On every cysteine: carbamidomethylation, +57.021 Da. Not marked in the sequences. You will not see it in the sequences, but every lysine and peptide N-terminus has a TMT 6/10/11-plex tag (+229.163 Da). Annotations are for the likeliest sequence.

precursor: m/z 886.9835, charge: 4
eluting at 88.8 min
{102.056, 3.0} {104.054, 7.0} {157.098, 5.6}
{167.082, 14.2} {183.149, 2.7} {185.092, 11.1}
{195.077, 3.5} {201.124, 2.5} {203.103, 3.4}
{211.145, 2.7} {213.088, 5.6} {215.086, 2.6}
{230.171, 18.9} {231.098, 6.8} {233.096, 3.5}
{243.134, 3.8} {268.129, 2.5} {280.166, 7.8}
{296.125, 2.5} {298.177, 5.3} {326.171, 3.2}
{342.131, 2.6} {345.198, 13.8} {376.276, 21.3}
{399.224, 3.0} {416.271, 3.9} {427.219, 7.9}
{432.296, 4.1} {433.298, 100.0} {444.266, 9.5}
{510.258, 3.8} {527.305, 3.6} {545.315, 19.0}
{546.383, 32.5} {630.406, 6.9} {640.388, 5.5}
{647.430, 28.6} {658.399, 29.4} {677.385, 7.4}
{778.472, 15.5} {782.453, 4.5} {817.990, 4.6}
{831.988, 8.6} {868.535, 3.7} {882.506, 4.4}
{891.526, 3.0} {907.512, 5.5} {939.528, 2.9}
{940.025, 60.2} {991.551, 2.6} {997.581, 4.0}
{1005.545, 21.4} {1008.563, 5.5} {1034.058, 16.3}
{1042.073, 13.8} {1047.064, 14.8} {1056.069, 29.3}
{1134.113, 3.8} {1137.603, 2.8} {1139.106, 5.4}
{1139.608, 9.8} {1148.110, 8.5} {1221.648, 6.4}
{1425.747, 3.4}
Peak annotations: [(376.276, "y1 +K"), (433.298, "y2 +G"), (546.383, "y3 +L"), (647.430, "y4 +T"), (778.472, "y5 +M"), (907.512, "y6 +E"), (1008.563, "y7 +T"), (1137.603, "y8 +E"), (345.198, "b1 +D"), (444.266, "b2 +V"), (545.315, "b3 +T"), (658.399, "b4 +L"), (868.535, "b6 +PL"), (997.581, "b7 +E"), (677.385, "b10²⁺ +AER"), (782.453, "b12²⁺ +PL"), (831.988, "b13²⁺ +V"), (882.506, "b14²⁺ +T"), (940.025, "b15²⁺ +D"), (1005.545, "b16²⁺ +M"), (1056.069, "b17²⁺ +T"), (1148.110, "b19²⁺ +PS"), (630.406, "y4-NH3"), (527.305, "b3-H2O"), (640.388, "b4-H2O"), (1047.064, "b17-H2O²⁺"), (1139.106, "b19-H2O²⁺"), (1139.608, "b19-NH3²⁺"), (416.271, "a2"), (157.098, "internal-PS-CO"), (167.082, "internal-PS-H2O"), (183.149, "internal-LP-CO"), (185.092, "internal-PS"), (201.124, "internal-VT"), (203.103, "internal-ET-CO"), (211.145, "internal-LP"), (213.088, "internal-ET-H2O"), (215.086, "internal-MT-H2O"), (231.098, "internal-ET"), (233.096, "internal-MT"), (243.134, "internal-LE"), (280.166, "internal-PSL-H2O"), (298.177, "internal-PSL"), (399.224, "internal-TPSL"), (427.219, "internal-PSLE"), (102.056, "immonium E"), (104.054, "immonium M"), (230.171, "whole tag")]
Top candidate: DVTLPLEAERPLVTDMTPSLETEMTLGK, 0.99
Molecular formula: C149[13C]8H264N34[15N]2O51S2 | Precursor mass error: +6.4 ppm | Matched intensity: 88% | Cleavages seen: 22 of 27 | Species: Mus musculus | Precursor neutral mass: 3543.905 Da

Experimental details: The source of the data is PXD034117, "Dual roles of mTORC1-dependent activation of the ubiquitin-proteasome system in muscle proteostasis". Sample: Mus musculus. Sample conditions: material: skeletal muscle. The protease here was trypsin. Instrument | Q Exactive HF.